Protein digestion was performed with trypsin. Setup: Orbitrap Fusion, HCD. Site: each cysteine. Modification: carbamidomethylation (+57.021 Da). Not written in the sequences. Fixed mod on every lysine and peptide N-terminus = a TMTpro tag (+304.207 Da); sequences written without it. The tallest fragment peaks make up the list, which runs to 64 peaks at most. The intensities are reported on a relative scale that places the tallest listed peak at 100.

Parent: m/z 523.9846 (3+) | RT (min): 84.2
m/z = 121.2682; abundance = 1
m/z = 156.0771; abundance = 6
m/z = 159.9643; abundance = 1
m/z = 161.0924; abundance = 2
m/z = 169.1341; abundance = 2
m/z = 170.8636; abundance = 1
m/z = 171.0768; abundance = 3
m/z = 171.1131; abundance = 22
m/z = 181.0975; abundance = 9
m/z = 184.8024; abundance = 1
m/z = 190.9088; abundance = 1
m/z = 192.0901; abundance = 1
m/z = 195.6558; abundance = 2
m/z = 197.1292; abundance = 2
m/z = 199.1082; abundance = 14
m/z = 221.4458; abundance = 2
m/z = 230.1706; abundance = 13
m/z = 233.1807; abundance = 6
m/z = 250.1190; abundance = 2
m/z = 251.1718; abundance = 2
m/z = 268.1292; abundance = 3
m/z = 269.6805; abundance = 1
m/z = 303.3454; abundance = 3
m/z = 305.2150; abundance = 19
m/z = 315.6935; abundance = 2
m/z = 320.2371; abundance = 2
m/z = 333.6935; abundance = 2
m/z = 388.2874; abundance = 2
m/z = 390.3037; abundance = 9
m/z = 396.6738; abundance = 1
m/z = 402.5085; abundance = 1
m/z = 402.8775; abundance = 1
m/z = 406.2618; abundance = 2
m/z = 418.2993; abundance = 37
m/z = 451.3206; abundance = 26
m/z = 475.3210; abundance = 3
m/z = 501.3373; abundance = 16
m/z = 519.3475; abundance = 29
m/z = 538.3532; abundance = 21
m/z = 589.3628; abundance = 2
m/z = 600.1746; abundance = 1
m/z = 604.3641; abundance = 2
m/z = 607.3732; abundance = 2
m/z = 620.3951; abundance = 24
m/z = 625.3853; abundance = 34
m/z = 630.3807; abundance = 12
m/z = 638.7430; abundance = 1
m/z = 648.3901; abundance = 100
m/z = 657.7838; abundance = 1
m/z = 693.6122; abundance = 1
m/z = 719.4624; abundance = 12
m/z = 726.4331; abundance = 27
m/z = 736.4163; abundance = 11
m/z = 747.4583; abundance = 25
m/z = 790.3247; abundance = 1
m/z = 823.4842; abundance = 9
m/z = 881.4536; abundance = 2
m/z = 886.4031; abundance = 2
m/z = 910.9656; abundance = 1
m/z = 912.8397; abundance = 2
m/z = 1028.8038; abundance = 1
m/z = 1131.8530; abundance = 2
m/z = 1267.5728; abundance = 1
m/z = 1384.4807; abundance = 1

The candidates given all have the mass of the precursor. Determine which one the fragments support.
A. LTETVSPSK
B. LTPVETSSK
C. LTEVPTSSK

C
The number of matched b and y ions is 6 for A, 7 for B and 10 for C.

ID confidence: 0.99
Marked peaks: [(648.3901, "b3"), (418.2993, "b1"), (625.3853, "y3"), (519.3475, "b2"), (726.4331, "y4"), (451.3206, "y1"), (747.4583, "b4"), (620.3951, "a3"), (171.1131, "int(PT-CO)"), (538.3532, "y2"), (305.2150, "tag ion"), (501.3373, "b2-H2O"), (199.1082, "int(PT)"), (719.4624, "a4"), (630.3807, "b3-H2O"), (390.3037, "a1"), (181.0975, "int(PT-H2O)"), (823.4842, "y5"), (607.3732, "y3-H2O"), (197.1292, "int(VP)"), (169.1341, "int(VP-CO)"), (269.6805, "y2²⁺")]